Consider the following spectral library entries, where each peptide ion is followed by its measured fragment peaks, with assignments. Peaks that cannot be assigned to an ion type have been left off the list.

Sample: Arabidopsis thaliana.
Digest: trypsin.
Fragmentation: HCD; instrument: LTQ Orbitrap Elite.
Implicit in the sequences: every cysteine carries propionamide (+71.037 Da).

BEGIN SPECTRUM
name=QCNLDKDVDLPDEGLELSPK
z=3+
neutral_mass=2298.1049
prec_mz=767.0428
	101.071/13.4% a1+
	129.103/8.3% y1-H2O+
	147.114/5.8% y1+
	185.093/6.2% internal SP
	187.108/5.7% internal DV-CO
	201.123/6.6% internal LS
	213.088/18.6% internal PD
	215.104/4.4% internal DV
	226.156/5.8% y2-H2O+
	244.166/39.4% y2+
	275.117/9.8% a2+
	286.086/10.3% b2-NH3+
	303.112/8.6% b2+
	331.198/21.4% y3+
	342.130/12.7% internal PDE
	359.158/4.3% internal DKD
	399.150/10.2% b3-H2O+
	400.127/14.5% b3-NH3+
	417.160/5.5% b3+
	435.691/10.1% b7-H2O++
	444.284/10.7% y4+
	444.699/7.1% b7++
	458.227/5.4% internal DKDV
	485.222/8.3% b8-H2O++
	512.233/8.9% b4-H2O+
	533.783/4.7% y10-H2O++
	542.788/47.9% y10++
	551.746/12.0% b9++
	573.317/10.4% y5+
	627.255/6.8% b5-H2O+
	641.276/16.1% internal PDEGLE
	743.430/23.5% y7+
	870.385/5.4% b7-H2O+
	871.360/15.6% b7-NH3+
	872.481/22.1% y8+
	888.404/4.7% b7+
	969.476/4.3% y9-H2O+
	970.429/7.1% b8-NH3+
	987.498/36.5% y9+
	1066.547/4.7% y10-H2O+
	1084.555/100.0% y10+
	1102.479/17.3% b9+
	1198.546/9.9% b10-NH3+
	1215.574/7.9% b10+
	1312.667/6.7% y12+
END SPECTRUM
Estimated confidence: very high, 99%

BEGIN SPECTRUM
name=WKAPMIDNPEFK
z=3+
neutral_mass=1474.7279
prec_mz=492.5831
	104.053/27.4% immonium M
	120.081/18.7% immonium F
	129.103/54.0% y1-H2O+
	130.087/29.2% y1-NH3+
	147.113/69.4% y1+
	159.092/56.6% immonium W
	169.098/10.7% internal AP
	184.109/24.8% internal NP-CO
	199.109/13.3% internal PE-CO
	201.107/10.6% internal PM-CO
	212.104/31.5% internal NP
	227.103/40.6% internal PE
	229.102/12.5% internal PM
	229.120/7.4% internal ID
	230.078/19.3% internal DN
	260.643/17.4% y4++
	294.182/63.6% y2+
	298.156/23.0% b2-NH3+
	300.137/11.0% internal APM
	315.182/15.8% b2+
	327.133/8.5% internal DNP
	341.148/7.8% internal NPE
	369.191/10.7% b3-NH3+
	374.171/16.6% internal PEF
	386.220/30.3% b3+
	405.214/14.9% y3-H2O+
	423.227/11.4% y3+
	428.232/12.9% internal KAPM
	456.174/12.9% internal DNPE
	483.270/19.0% b4+
	520.277/100.0% y4+
	597.284/13.4% b5-NH3+
	614.314/45.6% b5+
	634.321/30.2% y5+
	732.323/13.5% y6-NH3+
	749.348/78.4% y6+
	862.431/25.0% y7+
END SPECTRUM
Estimated confidence: very high, 99%